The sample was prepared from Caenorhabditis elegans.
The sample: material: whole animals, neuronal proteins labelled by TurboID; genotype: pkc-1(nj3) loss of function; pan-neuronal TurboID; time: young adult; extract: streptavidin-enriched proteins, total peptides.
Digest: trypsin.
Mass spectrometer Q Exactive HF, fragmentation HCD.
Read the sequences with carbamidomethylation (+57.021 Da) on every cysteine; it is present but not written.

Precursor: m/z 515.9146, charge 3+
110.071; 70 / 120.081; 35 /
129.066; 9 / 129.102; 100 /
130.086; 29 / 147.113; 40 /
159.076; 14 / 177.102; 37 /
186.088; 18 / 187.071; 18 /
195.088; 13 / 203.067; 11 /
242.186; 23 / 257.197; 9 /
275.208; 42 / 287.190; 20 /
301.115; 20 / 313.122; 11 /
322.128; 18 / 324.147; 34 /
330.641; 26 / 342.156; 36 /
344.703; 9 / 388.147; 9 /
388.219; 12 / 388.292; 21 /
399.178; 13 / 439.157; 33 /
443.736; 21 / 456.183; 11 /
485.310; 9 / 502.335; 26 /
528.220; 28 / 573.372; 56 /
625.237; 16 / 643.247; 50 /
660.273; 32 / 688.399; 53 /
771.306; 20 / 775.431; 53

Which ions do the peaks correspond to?
- 129.102: y1-H2O
- 110.071: imm H
- 573.372: y5
- 688.399: y6
- 775.431: y7
- 643.247: b6
- 275.208: y2
- 147.113: y1
- 177.102: a2
- 342.156: b3
- 120.081: imm F
- 324.147: b3-H2O
- 439.157: internal-HGED
- 130.086: y1-NH3
- 528.220: b5
- 502.335: y4
- 242.186: internal-LK
- 388.292: y3
- 443.736: y8-NH3(2+)
- 301.115: internal-DAN
- 771.306: b7
- 287.190: y5(2+)
- 322.128: b6(2+)
- 187.071: internal-GE
- 186.088: internal-AN
- 625.237: b6-H2O
- 159.076: internal-GE-CO
- 399.178: b4
- 195.088: internal-HG
- 388.219: y7(2+)
- 203.067: internal-SD
- 313.122: b6-H2O(2+)
- 257.197: y2-H2O
- 485.310: y4-NH3
- 344.703: y6(2+)
- 388.147: internal-SDAN

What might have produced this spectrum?
GFHGEDQSDANLKK - near certain

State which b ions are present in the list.
b3, b4, b5, b6 and b7.

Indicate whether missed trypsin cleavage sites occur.
1 left uncut: after K13.

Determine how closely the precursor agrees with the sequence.
The calculated m/z comes out at 515.9146, for an error of 0.0 ppm.